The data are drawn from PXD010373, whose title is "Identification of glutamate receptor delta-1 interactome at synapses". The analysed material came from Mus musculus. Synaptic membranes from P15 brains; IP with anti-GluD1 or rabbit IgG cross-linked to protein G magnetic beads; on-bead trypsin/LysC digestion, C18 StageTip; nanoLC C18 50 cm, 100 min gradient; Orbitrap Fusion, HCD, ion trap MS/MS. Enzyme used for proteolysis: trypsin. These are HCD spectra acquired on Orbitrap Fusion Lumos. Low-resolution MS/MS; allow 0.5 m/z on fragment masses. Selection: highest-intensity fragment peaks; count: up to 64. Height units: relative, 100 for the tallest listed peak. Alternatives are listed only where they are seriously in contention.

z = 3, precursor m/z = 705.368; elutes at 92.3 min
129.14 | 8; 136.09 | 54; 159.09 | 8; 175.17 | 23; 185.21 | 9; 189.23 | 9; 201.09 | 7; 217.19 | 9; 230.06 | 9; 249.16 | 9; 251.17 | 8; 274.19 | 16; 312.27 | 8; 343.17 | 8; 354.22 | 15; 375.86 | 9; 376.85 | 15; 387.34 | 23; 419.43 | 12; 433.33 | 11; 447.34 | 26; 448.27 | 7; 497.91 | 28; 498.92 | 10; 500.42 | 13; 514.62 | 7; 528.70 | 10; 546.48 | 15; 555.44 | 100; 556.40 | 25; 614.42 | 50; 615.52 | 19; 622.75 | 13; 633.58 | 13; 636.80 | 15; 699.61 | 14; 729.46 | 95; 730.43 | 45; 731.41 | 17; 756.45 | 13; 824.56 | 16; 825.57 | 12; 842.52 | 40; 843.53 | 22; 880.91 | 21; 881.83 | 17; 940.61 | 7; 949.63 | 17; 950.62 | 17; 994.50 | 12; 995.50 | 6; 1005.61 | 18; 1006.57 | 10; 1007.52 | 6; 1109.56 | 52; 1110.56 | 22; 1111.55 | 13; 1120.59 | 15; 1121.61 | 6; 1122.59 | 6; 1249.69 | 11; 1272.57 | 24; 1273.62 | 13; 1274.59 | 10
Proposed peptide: DTHIRELEDYIDNLLVR (99%)
PTMs: none; Molecular formula: C92H148N26O31; Monoisotopic mass: 2113.0804 Da; Backbone bonds with an ion: 14 of 16; Species: Mus musculus; Observed mass: 2113.082 Da; Order not shown by the fragments: D1-T2, I4-R5
Fragment assignments: immonium Y 136.09, y1 175.17, b2 217.19, y4++ 251.17, y2 274.19, b5++ 312.27, b3 354.22, b6++ 376.85, y3 387.34, b7++ 433.33, b8++ 497.91, y4 500.42, b9-H2O++ 546.48, b9++ 555.44, y5 614.42, y5 isotope 615.52, y15+++ 633.58, b10++ 636.80, precursor-H2O+++ 699.61, y6 729.46, y6 isotope 730.43, y13++ or y7-H2O 824.56, y7 842.52, y7 isotope 843.53, y14++ 880.91, y15-H2O++ 940.61, y15++ 949.63, b8 994.50, b8 isotope 995.50, y8 1005.61, y8 isotope 1006.57, b9 1109.56, b9 isotope 1110.56, y9 1120.59, y9 isotope 1121.61, y10 1249.69, b10 1272.57, b10 isotope 1273.62